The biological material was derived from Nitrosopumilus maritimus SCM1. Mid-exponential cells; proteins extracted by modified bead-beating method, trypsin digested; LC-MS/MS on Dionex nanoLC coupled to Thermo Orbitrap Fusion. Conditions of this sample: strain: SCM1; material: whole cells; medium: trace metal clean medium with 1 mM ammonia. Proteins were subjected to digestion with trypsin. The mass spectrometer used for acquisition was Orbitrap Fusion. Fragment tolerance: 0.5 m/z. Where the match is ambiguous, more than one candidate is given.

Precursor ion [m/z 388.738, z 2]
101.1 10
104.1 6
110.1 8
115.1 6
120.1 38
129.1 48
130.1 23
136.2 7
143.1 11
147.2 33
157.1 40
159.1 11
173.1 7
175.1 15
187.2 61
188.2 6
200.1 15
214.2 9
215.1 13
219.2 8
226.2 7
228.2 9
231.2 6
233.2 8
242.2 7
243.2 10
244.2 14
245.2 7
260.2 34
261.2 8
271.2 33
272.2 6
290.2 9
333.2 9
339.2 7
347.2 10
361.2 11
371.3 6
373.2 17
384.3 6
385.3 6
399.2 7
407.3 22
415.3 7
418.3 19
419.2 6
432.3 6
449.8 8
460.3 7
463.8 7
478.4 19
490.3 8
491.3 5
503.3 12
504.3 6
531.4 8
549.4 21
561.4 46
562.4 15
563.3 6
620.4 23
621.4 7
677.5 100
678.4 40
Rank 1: VGAAAFLK
Estimated probability: 99%
Chemical formula: C37H61N9O9; Monoisotopic mass: 775.4592 Da; Bond coverage: 7 of 7; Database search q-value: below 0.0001; Species: Nitrosopumilus maritimus; Residues whose order the peaks leave open: none
Ions assigned:
- 120.1: immonium F
- 129.1: a2
- 147.2: y1
- 157.1: b2
- 200.1: a3
- 228.2: b3
- 242.2: y2-H2O
- 243.2: y2-NH3
- 260.2: y2
- 339.2: y7(2+)
- 407.3: y3
- 460.3: y4-H2O
- 478.4: y4
- 531.4: y5-H2O
- 549.4: y5
- 620.4: y6
- 621.4: y6 isotope
- 677.5: y7
- 678.4: y7 isotope